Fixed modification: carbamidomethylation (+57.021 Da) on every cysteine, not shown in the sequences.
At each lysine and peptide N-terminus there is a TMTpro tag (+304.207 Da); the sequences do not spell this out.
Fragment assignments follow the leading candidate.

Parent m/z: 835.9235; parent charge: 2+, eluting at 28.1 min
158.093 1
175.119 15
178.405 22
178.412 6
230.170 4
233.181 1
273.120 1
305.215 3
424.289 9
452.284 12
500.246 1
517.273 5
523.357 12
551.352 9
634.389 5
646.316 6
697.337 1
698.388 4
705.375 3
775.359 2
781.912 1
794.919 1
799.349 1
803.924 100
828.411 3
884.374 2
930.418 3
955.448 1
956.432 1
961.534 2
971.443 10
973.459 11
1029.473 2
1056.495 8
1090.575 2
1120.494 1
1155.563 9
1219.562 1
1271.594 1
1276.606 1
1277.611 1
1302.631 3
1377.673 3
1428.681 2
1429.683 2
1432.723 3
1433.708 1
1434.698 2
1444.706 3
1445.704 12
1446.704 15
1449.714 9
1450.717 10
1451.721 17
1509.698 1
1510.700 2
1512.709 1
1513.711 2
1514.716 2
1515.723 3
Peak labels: 158.093 y1-NH3, 175.119 y1, 273.120 y2-NH3, 305.215 intact tag, 424.289 a1, 452.284 b1, 500.246 y4-NH3, 517.273 y4, 523.357 a2, 551.352 b2, 634.389 b3-CH4SO, 646.316 y5, 698.388 b3, 775.359 y6, 803.924 precursor-CH4SO(2+), 955.448 y8-H2O, 956.432 y8-NH3, 961.534 b6-CH4SO, 973.459 y8, 1056.495 y9-CH4SO, 1090.575 b7-CH4SO, 1120.494 y9, 1155.563 y10-CH4SO, 1219.562 y10, 1432.723 b10-CH4SO
Suggested sequence: FVM(+15.99)PTEENIDR (prob. 99%)
Mods: oxidation on M3 | Chemical formula: C66[13C]7H116N16[15N]2O24S | Calculated mass: 1669.8306 Da | Error: +1.1 ppm | Share of listed intensity explained: 60% | Bond coverage: 7 of 10 | Precursor neutral mass: 1669.832 Da | Specificity: one end was not made by the enzyme | Order not shown by the fragments: P4-T5, N8-D10

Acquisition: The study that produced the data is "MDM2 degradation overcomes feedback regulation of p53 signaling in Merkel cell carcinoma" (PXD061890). The sample originates from Homo sapiens. The enzyme used for digestion was trypsin. Fragmentation: HCD; instrument: Orbitrap Fusion Lumos.